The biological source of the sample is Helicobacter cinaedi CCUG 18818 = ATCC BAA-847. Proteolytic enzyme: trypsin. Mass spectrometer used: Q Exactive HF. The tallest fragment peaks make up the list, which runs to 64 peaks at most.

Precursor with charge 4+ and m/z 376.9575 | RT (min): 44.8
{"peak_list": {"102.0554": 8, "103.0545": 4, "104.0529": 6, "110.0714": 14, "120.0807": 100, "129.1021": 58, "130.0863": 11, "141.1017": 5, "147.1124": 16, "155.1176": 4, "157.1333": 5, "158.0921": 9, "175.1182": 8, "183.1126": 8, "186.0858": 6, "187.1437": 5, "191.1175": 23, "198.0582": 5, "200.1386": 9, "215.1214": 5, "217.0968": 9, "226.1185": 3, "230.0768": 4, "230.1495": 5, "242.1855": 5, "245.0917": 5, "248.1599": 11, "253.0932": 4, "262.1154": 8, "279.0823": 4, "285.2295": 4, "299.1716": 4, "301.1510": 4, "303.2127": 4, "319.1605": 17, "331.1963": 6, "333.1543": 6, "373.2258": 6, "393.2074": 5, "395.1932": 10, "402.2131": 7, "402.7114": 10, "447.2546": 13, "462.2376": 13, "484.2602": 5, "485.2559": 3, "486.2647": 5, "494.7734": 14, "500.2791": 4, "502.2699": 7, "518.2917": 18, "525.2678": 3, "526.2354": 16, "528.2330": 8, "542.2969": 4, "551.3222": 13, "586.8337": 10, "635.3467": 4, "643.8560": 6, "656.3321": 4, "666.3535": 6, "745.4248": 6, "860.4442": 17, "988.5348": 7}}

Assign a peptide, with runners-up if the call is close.
AFNALKDNIAKGDK (prob. 0.99)

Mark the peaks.
- 120.0807: immonium F
- 129.1021: y1-H2O
- 130.0863: y1-NH3
- 147.1124: y1
- 158.0921: int(NA-CO)
- 186.0858: int(NA)
- 191.1175: a2
- 200.1386: int(AK)
- 230.0768: int(DN)
- 242.1855: int(LK)
- 262.1154: int(FN)
- 299.1716: int(NAL)
- 301.1510: y3-H2O
- 319.1605: y3
- 333.1543: b3
- 447.2546: y4
- 485.2559: b9-H2O++
- 486.2647: y9-NH3++
- 494.7734: y9++
- 500.2791: y5-H2O
- 518.2917: y5
- 586.8337: y11++
- 635.3467: y12-NH3++
- 643.8560: y12++
- 745.4248: y7
- 860.4442: y8
- 988.5348: y9